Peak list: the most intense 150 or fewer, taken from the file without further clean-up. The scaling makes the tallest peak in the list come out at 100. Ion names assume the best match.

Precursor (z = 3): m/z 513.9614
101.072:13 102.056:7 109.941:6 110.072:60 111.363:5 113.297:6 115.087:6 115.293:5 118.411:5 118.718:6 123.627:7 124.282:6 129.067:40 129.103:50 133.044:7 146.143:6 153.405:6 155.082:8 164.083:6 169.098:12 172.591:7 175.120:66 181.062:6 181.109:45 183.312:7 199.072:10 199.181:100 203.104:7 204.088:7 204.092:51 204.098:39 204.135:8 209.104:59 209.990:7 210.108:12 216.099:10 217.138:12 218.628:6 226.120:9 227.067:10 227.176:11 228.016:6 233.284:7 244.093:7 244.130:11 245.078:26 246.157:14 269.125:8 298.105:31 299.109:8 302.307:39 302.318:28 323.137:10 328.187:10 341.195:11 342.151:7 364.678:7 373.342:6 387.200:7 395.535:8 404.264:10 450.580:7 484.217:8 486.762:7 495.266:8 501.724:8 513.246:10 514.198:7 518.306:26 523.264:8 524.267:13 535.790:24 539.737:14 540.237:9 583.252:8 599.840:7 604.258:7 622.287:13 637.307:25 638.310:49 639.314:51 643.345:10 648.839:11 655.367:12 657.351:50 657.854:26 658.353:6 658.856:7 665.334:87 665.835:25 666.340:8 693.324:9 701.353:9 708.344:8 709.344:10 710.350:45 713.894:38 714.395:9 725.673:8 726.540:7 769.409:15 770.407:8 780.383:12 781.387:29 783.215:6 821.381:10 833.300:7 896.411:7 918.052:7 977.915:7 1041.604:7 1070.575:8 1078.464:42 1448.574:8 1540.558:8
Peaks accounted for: 175.120 is y1 +R, 404.264 is y3 +TK, 518.306 is y4 +N, 655.367 is y5 +H, 328.187 is y5^2, 769.409 is y6 +N, 1070.575 is y9 +TTV, 535.790 is y9^2, 599.840 is y10^2 +K, 657.351 is y11^2 +D, 713.894 is y12^2 +L, 227.176 is b2 +LL, 648.839 is y11-17^2, 199.181 is a2, 110.072 is Imm-H, 657.854 is y11^2 M+1, 658.353 is y11^2 M+2, 658.856 is y11^2 M+3, 714.395 is y12^2 M+1, 770.407 is y6 M+1
ID: LLDKTTVNHNTKR, firm
Elemental formula: C65H114N22O21
Explained intensity: 27%
Organism: Bos taurus

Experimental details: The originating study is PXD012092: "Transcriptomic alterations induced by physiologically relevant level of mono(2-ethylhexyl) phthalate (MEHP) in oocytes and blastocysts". The sample originates from Bos taurus. The study tests whether a physiologically relevant residual level of MEHP (20 nM) during in vitro maturation of bovine oocytes alters the oocytes and the blastocysts derived from them. The oocytes were matured with or without MEHP for 22 h, and a feasibility proteomic comparison was made on pools of 200 mature oocytes per group (control and MEHP). The sample: material: in vitro matured oocytes (pool of 200). The sample was digested using trypsin. Instrument of acquisition: Q Exactive.